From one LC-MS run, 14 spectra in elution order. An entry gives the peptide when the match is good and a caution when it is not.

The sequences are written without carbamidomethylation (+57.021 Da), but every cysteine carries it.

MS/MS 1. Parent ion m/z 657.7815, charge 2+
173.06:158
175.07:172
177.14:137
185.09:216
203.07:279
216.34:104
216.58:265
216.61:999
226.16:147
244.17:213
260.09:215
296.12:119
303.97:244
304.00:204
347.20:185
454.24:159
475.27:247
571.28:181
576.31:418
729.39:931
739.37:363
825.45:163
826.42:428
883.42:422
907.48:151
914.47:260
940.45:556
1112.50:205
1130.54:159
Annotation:
347.20 y(3)
475.27 y(4)
576.31 y(5)
739.37 y(6)
826.42 y(7)
883.42 y(8)
940.45 y(9)
1112.50 y(11)
203.07 b(2)
260.09 b(3)
175.07 a(2)
173.06 DG internal
Top hit: SDGDGGSYTQTAR
Probability: 0.99
Modifications: none | Protein match: Uncharacterized protein MGC126945 (MGC126945, Q3T0W2) | Residues: 358-370 | Organism: Bos taurus | Measured neutral mass: 1313.548 Da | Order not fixed by the main ion series: S1-D2, T11-R13

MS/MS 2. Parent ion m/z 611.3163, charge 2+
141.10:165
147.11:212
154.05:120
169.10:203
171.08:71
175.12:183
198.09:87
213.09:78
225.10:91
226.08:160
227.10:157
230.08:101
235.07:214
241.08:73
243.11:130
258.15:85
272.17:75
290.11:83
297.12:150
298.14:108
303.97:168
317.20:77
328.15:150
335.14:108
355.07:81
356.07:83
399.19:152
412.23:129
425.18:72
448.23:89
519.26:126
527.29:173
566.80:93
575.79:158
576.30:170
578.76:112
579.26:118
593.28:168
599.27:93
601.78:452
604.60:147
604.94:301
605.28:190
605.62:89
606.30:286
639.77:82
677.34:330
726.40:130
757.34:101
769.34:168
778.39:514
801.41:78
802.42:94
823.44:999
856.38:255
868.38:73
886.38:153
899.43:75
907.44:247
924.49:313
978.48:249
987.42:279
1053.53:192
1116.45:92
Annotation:
175.12 y(1)
272.17 y(2)
527.29 y(5)
726.40 y(7)
823.44 y(8)
412.23 y(8)(2+)
924.49 y(9)
1053.53 y(10)
575.79 y(11)(2+)
169.10 b(2)
298.14 b(3)
399.19 b(4)
566.80 y(11)-H2O(2+)
141.10 a(2)
328.15 PET internal
576.30 y(11)(2+) iso1
Top hit: APETPAQGPTPR
Probability: 0.99
Modifications: none | Protein match: Acyl-CoA (8-3)-desaturase (FADS1, A0A3Q1N8B0) | Residues: 2-13 | Organism: Bos taurus | Measured neutral mass: 1220.618 Da | Order not fixed by the main ion series: A6-Q7, G8-T10

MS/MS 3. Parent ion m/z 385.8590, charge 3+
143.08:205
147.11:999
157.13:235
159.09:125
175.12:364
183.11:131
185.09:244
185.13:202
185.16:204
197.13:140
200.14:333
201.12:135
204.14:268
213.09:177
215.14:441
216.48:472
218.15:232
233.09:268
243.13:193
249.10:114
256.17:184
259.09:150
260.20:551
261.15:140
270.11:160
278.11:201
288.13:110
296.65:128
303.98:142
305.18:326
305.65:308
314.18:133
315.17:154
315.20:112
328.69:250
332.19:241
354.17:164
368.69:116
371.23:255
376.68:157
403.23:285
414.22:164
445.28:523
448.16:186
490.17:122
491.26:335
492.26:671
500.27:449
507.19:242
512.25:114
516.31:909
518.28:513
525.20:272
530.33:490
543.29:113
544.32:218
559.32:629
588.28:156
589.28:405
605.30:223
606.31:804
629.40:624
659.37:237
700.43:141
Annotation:
147.11 y(1)
260.20 y(2)
518.28 y(4)
525.20 b(5)
371.23 y(3)-H2O
500.27 y(4)-H2O
512.25 y(9)-NH3(2+)
507.19 b(5)-H2O
Top hit: DQHSGLEEIK
Probability: 0.90
Modifications: none | Protein match: MIT domain-containing protein 1 (MITD1, E1BGA2) | Residues: 164-173 | Organism: Bos taurus | Measured neutral mass: 1154.555 Da | Order not fixed by the main ion series: D1-G5
Apparently also in the isolation window: AALAIQGK (2+), giving b(2) 143.08, y(2) 204.14, b(3) 256.17, y(3) 332.19, y(4) 445.28, y(5) 516.31, y(6) 629.40, y(7) 700.43

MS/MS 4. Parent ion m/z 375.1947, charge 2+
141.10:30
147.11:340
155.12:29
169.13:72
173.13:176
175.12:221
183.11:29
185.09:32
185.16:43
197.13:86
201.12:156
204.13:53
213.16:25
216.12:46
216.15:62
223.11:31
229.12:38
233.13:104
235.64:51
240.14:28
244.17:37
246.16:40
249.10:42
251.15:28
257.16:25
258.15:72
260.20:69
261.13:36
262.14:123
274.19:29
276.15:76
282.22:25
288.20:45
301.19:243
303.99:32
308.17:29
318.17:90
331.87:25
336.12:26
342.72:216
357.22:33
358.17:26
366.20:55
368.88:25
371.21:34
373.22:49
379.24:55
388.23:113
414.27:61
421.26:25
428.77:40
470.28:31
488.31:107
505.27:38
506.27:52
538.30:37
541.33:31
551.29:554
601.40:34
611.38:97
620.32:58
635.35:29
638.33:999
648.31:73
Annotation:
147.11 y(1)
204.13 y(2)
301.19 y(3)
414.27 y(4)
336.12 b(3)
Top hit: DGYIPGK
Probability: 0.90
Modifications: none | Protein match: Coronin (CORO1C, A0AAA9SY31) | Residues: 431-437 | Organism: Bos taurus | Measured neutral mass: 748.375 Da | Order not fixed by the main ion series: D1-Y3

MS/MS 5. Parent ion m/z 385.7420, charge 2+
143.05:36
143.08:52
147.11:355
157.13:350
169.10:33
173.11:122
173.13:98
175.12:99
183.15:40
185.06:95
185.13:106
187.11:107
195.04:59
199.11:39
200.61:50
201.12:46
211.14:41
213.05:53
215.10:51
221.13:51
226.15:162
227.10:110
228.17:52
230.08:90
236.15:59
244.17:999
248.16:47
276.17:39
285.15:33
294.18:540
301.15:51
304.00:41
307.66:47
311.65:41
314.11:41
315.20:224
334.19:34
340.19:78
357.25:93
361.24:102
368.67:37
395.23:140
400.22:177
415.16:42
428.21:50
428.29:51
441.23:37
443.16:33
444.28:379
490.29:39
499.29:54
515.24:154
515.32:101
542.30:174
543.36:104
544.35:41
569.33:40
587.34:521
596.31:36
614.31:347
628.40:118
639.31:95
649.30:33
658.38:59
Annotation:
147.11 y(1)
315.20 y(3)
428.29 y(4)
515.32 y(5)
628.40 y(6)
143.08 b(2)
201.12 y(2)-NH3
228.17 a(3)
Top hit: AALSLPAK
Probability: 0.85
Modifications: none | Protein match: Nucleolar and coiled-body phosphoprotein 1 (NOLC1, A0A3Q1MIW9) | Residues: 518-525 | Organism: Bos taurus | Measured neutral mass: 769.469 Da | Order not fixed by the main ion series: P6-A7
Apparently also in the isolation window: VKGDVDVSLPK (3+), giving y(2) 244.17, y(3) 357.25, b(4) 400.22, y(4) 444.28, b(5) 499.29, b(6) 614.31, y(6) 658.38

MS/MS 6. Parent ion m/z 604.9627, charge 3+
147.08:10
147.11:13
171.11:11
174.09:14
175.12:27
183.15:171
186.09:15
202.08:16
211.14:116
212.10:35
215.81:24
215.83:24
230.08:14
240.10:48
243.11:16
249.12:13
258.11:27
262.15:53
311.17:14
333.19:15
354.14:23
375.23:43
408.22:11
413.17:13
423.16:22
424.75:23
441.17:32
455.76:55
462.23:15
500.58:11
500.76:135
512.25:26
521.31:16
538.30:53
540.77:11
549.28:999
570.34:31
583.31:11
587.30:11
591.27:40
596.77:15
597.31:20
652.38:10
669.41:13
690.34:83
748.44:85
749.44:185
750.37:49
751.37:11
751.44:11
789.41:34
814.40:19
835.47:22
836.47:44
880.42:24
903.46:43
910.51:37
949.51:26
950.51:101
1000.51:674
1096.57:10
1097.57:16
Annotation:
147.11 y(1)
750.37 y(14)(2+)
814.40 y(16)(2+)
186.09 b(2)
243.11 b(3)
Top hit: GQGAPAEDDGEDVRGVLK
Probability: 0.60
Measured neutral mass: 1811.866 Da
Apparently also in the isolation window: LPPNVVEESAR (2+), giving y(1) 175.12, b(2) 211.14, y(3) 333.19, y(4) 462.23, b(5) 521.31, y(5) 591.27, y(6) 690.34, y(7) 789.41, y(8) 903.46, y(9) 1000.51

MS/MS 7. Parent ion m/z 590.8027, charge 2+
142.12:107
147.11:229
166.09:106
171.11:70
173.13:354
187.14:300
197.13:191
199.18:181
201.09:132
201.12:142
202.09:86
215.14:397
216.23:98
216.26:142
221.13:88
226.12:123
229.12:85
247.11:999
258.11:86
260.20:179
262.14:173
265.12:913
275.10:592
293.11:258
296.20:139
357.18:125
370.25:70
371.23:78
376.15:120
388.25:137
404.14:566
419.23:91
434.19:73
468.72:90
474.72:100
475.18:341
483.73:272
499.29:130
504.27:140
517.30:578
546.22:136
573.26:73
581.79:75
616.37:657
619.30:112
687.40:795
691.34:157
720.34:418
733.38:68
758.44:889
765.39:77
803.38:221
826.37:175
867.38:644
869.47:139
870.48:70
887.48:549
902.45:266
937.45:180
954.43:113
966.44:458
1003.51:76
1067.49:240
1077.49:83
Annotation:
147.11 y(1)
260.20 y(2)
388.25 y(3)
517.30 y(4)
616.37 y(5)
687.40 y(6)
758.44 y(7)
887.48 y(8)
293.11 b(2)
370.25 y(3)-H2O
371.23 y(3)-NH3
869.47 y(8)-H2O
275.10 b(2)-H2O
404.14 b(3)-H2O
475.18 b(4)-H2O
546.22 b(5)-H2O
265.12 a(2)
581.79 p-NH3(2+)
171.11 AV internal
201.09 EA internal
201.12 VE-CO internal
229.12 VE internal
258.11 EQ internal
357.18 VEQ internal
Top hit: EYEAAVEQLK with an M+1 precursor
Probability: 0.90
Modifications: none | Measured neutral mass: 1179.591 Da (M+1 peak) | Order not fixed by the main ion series: E1-Y2
Apparently also in the isolation window: LTVM(ox)TDLEDK (2+), giving b(2) 215.14, y(2) 262.14, y(4) 504.27, y(5) 619.30, y(6) 720.34, y(7) 867.38, y(8) 966.44, y(9) 1067.49

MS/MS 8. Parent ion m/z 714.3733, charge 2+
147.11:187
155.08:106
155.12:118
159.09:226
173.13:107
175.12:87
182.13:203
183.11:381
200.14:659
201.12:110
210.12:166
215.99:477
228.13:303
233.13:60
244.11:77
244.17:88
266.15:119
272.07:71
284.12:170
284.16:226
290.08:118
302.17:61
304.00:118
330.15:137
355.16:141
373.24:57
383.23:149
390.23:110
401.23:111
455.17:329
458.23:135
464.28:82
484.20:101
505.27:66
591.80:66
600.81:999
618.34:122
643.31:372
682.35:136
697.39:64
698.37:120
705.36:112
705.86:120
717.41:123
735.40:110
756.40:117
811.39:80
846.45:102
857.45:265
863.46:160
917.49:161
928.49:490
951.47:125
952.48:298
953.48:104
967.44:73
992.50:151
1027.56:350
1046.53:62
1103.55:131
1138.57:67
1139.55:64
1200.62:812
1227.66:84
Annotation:
147.11 y(1)
390.23 y(4)
505.27 y(5)
618.34 y(6)
717.41 y(7)
846.45 y(8)
917.49 y(9)
1046.53 y(10)
1103.55 y(11)
1200.62 y(12)
600.81 y(12)(2+)
228.13 b(2)
1139.55 b(11)
201.12 y(2)-NH3
591.80 y(12)-H2O(2+)
210.12 b(2)-H2O
200.14 a(2)
705.36 p-H2O(2+)
705.86 p-NH3(2+)
284.12 PGE internal
355.16 PGEA internal
484.20 PGEAE internal
Top hit: QVPGEAEVLDTAAK
Probability: 0.99
Modifications: none | Protein match: Zinc finger CCHC domain-containing protein 8 (ZCCHC8, F1MM78) | Residues: 576-589 | Organism: Bos taurus | Measured neutral mass: 1426.732 Da | Order not fixed by the main ion series: Q1-V2

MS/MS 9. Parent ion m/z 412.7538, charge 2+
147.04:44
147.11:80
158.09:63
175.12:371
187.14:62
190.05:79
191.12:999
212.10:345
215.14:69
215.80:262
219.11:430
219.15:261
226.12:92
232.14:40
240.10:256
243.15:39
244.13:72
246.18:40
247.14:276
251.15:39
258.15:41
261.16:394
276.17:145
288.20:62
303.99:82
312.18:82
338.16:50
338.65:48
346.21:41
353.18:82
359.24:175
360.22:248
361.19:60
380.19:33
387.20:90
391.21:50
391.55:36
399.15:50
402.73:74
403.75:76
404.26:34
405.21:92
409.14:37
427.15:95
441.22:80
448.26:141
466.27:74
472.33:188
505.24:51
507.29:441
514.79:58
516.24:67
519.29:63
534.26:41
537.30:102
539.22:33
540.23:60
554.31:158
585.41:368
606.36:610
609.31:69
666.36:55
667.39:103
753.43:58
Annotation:
175.12 y(1)
288.20 y(2)
359.24 y(3)
472.33 y(4)
585.41 y(5)
240.10 b(2)
353.18 b(3)
466.27 b(4)
537.30 b(5)
158.09 y(1)-NH3
448.26 b(4)-H2O
519.29 b(5)-H2O
212.10 a(2)
403.75 p-H2O(2+)
Top hit: (pyro)-QQLLALR
Probability: 0.99
Modifications: cyclisation to pyroglutamate on the N-terminus | Measured neutral mass: 823.493 Da | Order not fixed by the main ion series: Q1-Q2
Apparently also in the isolation window: AFVFVNK (2+), giving y(1) 147.11, b(2) 219.11, y(2) 261.16, y(3) 360.22, y(4) 507.29, y(5) 606.36, y(6) 753.43

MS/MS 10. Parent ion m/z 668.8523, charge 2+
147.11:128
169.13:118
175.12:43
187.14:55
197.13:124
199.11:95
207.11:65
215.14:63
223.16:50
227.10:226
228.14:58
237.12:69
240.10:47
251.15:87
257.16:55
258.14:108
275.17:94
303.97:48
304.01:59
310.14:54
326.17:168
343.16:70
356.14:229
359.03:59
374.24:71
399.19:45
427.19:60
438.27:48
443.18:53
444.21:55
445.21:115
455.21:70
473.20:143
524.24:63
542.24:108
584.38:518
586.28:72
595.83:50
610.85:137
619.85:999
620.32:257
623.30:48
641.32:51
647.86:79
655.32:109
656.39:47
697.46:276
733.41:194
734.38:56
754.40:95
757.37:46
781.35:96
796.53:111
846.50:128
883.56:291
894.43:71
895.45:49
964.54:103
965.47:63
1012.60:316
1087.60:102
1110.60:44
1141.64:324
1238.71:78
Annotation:
147.11 y(1)
620.32 y(6)
733.41 y(7)
846.50 y(8)
1110.60 y(10)
227.10 b(2)
310.14 b(3)-H2O
473.20 b(4)-H2O
586.28 b(5)-H2O
199.11 a(2)
Top hit: EPTYLLGIDTSK
Probability: 0.90
Modifications: none | Protein match: WD repeat-containing protein 89 (WDR89, Q3ZBK1) | Residues: 22-33 | Organism: Bos taurus | Measured neutral mass: 1335.690 Da | Order not fixed by the main ion series: E1-P2, T3-Y4, G7-S11
Apparently also in the isolation window: VPEESVLPLVQK (2+), giving b(2) 197.13, y(2) 275.17, b(3) 326.17, y(3) 374.24, b(5) 542.24, y(5) 584.38, b(6) 641.32, y(6) 697.46, b(7) 754.40, y(7) 796.53, y(8) 883.56, b(9) 964.54, y(9) 1012.60, y(10) 1141.64

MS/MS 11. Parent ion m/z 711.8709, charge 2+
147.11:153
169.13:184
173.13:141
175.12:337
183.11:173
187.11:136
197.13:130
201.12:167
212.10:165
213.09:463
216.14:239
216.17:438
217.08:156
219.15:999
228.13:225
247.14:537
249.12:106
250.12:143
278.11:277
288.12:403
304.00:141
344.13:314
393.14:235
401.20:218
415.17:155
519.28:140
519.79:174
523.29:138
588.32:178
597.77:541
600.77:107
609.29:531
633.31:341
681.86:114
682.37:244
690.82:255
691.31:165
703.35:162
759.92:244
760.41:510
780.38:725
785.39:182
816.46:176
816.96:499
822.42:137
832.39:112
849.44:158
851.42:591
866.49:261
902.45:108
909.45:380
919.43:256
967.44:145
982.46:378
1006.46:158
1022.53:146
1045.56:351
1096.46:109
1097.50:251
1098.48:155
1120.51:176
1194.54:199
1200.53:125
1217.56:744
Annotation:
147.11 y(1)
822.42 y(8)
909.45 y(9)
1022.53 y(10)
217.08 b(2)
288.12 b(3)
401.20 b(4)
703.35 p-NH3(2+)
Top hit: SEALLSTLTSDASK
Probability: 0.90
Modifications: none | Protein match: Inhibitor of growth protein (ING3, E1BQ25) | Residues: 168-181 | Organism: Bos taurus | Measured neutral mass: 1421.727 Da | Order not fixed by the main ion series: S1-E2, T7-S13
Apparently also in the isolation window: LDPDMAFCANIR (2+), giving y(1) 175.12, y(5) 633.31, y(6) 780.38, y(7) 851.42, y(8) 982.46, y(10) 1194.54

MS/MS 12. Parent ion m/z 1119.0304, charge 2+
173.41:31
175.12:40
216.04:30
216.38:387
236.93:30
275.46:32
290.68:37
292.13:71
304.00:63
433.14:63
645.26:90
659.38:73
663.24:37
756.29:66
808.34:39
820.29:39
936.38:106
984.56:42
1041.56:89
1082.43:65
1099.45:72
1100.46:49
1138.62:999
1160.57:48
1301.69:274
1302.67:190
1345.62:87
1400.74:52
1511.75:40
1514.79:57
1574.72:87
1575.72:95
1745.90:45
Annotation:
175.12 y(1)
659.38 y(6)
984.56 y(9)
1041.56 y(10)
1138.62 y(11)
1301.69 y(12)
1400.74 y(13)
1514.79 y(14)
292.13 b(2)
936.38 b(8)
1099.45 b(9)
820.29 b(7)-NH3
1082.43 b(9)-NH3
Top hit: YQMGDQNVYPGPIDNSGLLR
Probability: 0.90
Modifications: none | Protein match: Ubiquitin carboxyl-terminal hydrolase 15 (USP15, Q2HJE4) | Residues: 53-72 | Organism: Bos taurus | Measured neutral mass: 2236.046 Da | Order not fixed by the main ion series: Y1-Q2, M3-Q6, P12-D14, N15-L19

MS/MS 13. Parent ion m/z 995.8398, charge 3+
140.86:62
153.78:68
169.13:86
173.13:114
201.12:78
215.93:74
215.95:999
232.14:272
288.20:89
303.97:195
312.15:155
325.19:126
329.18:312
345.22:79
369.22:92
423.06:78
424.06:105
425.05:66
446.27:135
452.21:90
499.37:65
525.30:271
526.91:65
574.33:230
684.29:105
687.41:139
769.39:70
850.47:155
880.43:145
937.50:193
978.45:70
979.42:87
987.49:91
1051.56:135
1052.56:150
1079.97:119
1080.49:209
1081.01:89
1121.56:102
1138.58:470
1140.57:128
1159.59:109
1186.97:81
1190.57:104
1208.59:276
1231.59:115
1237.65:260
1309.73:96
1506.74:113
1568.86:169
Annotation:
232.14 y(2)
345.22 y(3)
446.27 y(4)
574.33 y(5)
687.41 y(6)
850.47 y(7)
937.50 y(8)
1051.56 y(9)
1138.58 y(10)
1237.65 y(11)
201.12 b(2)
329.18 b(3)
525.30 b(5)
769.39 b(7)
1208.59 b(12)
1121.56 y(10)-NH3
312.15 b(3)-NH3
1190.57 b(12)-H2O
173.13 a(2)
1052.56 y(9) iso1
Top hit: TVQPVPM(ox)GPDGLPVDASAVSNSYIQTLGR
Probability: 0.99
Modifications: oxidation on M7 | Protein match: Catenin delta 1 (CTNND1, A0ABI0NUK1) | Residues: 152-180 | Organism: Bos taurus | Measured neutral mass: 2984.498 Da | Order not fixed by the main ion series: T1-V2, P4-V5, P6-M7, G8-L12, P13-A18, G28-R29

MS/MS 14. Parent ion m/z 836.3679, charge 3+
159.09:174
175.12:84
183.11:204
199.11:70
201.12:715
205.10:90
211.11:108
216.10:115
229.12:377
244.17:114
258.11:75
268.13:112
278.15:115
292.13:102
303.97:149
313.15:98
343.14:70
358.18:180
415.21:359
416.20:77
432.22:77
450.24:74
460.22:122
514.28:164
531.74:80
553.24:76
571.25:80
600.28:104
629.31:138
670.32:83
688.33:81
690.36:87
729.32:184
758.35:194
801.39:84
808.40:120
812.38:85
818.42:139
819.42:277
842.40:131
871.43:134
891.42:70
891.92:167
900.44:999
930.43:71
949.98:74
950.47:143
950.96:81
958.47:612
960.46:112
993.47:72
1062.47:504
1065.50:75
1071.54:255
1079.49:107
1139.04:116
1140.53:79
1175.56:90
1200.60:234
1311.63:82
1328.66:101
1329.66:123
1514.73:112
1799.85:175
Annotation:
244.17 y(2)
690.36 y(5)
1062.47 y(8)
531.74 y(8)(2+)
1175.56 y(9)
216.10 b(2)
159.09 immonium W
Top hit: SQMYSTDYDQILPDCYPWPK
Probability: 0.90
Modifications: only the fixed ones | Protein match: Malic enzyme (ME1, B8Y898) | Residues: 542-561 | Organism: Bos taurus | Measured neutral mass: 2506.082 Da | Order not fixed by the main ion series: S1-Q2, M3-I11, P13-C15, Y16-W18, P19-K20

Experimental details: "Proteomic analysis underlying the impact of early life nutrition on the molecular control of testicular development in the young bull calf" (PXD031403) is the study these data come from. The specimen is from Bos taurus. Sample conditions: material: testes parenchyma. Peptides were generated by digestion with trypsin. Data were collected with HCD fragmentation on Q Exactive.